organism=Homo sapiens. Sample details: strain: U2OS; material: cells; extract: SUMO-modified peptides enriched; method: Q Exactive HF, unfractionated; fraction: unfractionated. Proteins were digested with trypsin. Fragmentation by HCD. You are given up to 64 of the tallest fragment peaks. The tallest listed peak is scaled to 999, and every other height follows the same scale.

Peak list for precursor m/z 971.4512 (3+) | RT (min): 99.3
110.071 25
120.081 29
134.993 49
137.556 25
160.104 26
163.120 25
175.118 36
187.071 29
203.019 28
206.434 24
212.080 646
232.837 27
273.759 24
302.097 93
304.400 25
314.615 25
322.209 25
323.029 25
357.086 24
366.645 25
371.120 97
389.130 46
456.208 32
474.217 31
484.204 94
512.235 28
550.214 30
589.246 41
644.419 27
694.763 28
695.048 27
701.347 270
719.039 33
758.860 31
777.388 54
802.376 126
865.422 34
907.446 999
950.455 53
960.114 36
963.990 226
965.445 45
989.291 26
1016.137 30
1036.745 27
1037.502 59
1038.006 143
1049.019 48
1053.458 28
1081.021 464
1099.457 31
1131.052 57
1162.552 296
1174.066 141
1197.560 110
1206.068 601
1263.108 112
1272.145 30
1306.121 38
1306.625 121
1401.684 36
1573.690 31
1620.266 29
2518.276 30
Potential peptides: {"DGESLSYSM(+15.99)LPLSDGPEGSSSRPQMIR": "highly likely, 90%"}
Modifications: oxidation on M9
Molecular formula: C120H194N34O46S2
Explained intensity: 67%
Species: Homo sapiens
Precursor neutral mass: 2911.332 Da
Residues whose order the peaks leave open: D1-E3, P11-L12, G15-I26
Labelled peaks: 175.118 (y(1)); 187.071 (internal-GE); 302.097 (b(3)); 371.120 (b(4)-H2O); 389.130 (b(4)); 484.204 (b(5)-H2O); 589.246 (b(6)); 701.347 (y(13)++); 758.860 (y(14)++); 802.376 (y(15)++); 907.446 (y(17)++); 963.990 (y(18)++); 965.445 (precursor-H2O+++); 1037.502 (y(19)++); 1038.006 (y(19)++ 13C); 1049.019 (y(20)-CH4SO++); 1081.021 (y(20)++); 1099.457 (b(10)); 1162.552 (y(21)++); 1174.066 (y(22)-CH4SO++); 1197.560 (y(22)-NH3++); 1206.068 (y(22)++); 1306.121 (y(24)++); 1401.684 (y(13))